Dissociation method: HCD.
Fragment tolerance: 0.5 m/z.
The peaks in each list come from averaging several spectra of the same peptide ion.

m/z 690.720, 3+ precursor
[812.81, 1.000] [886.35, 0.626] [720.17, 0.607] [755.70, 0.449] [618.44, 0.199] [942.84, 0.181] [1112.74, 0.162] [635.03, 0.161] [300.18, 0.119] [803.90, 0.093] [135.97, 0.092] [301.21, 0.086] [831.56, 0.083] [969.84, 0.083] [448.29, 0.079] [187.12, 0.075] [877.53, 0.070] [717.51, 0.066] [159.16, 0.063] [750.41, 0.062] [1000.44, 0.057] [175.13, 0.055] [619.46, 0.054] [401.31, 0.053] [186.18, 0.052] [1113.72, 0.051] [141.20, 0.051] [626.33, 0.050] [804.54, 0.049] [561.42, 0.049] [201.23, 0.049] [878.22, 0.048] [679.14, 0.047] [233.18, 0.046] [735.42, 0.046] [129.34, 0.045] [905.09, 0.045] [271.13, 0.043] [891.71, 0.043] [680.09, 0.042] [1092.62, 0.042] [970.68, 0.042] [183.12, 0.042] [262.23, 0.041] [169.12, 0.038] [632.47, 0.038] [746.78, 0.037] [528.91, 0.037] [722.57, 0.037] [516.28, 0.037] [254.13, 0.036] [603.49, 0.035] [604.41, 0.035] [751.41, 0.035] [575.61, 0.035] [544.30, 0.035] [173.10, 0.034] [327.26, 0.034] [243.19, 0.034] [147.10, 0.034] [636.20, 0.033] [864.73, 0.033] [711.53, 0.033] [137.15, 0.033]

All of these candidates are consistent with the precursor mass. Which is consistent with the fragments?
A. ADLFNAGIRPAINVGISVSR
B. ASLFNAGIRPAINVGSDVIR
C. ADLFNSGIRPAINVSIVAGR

The answer is A. For the b and y ions, the match counts are 19 for A, 5 for B and 12 for C.

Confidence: 0.99
Fragment ions:
  159.16 a2
  169.12 b2-H2O
  175.13 y1
  187.12 b2
  262.23 y2
  300.18 b3
  448.29 y4
  618.44 y6
  619.46 y6 isotope
  632.47 b6
  635.03 y12²⁺
  717.51 y7
  720.17 y14²⁺
  755.70 y15²⁺ or b15²⁺
  812.81 y16²⁺
  831.56 y8
  886.35 y17²⁺
  905.09 b18²⁺
  942.84 y18²⁺
  1112.74 y11
  1113.72 y11 isotope